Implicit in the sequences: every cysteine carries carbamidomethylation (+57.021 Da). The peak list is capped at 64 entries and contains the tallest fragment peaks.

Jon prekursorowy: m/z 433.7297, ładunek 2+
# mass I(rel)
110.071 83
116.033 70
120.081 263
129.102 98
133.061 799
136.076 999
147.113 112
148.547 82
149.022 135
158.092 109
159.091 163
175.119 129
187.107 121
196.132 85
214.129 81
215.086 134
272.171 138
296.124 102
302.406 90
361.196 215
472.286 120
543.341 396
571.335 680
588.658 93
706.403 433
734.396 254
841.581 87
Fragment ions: 133.061: y_1 | 296.124: y_2 | 214.129: b_2 | 361.196: b_3 | 571.335: b_5 | 734.396: b_6 | 116.033: y_1-NH3 | 543.341: a_5 | 706.403: a_6 | 120.081: imm. F | 136.076: imm. Y
Rank 1: GRFPLYN
ID confidence: 90%
Elemental formula: C41H59N11O10; Bond coverage: 4 of 6; Precursor neutral mass: 865.445 Da; Specificity: one end was not made by the enzyme; Residues whose order the peaks leave open: G1-R2, P4-L5

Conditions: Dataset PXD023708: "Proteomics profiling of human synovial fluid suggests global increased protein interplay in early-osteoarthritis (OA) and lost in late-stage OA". The sample originates from Homo sapiens. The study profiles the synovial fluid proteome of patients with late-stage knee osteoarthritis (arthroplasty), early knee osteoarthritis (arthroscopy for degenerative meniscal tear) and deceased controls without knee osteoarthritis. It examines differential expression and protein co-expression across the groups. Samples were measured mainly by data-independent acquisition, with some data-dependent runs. Sample details: material: synovial fluid; clinical group: knee osteoarthritis. For digestion, trypsin was used. Run on Q Exactive HF-X, fragmented with HCD.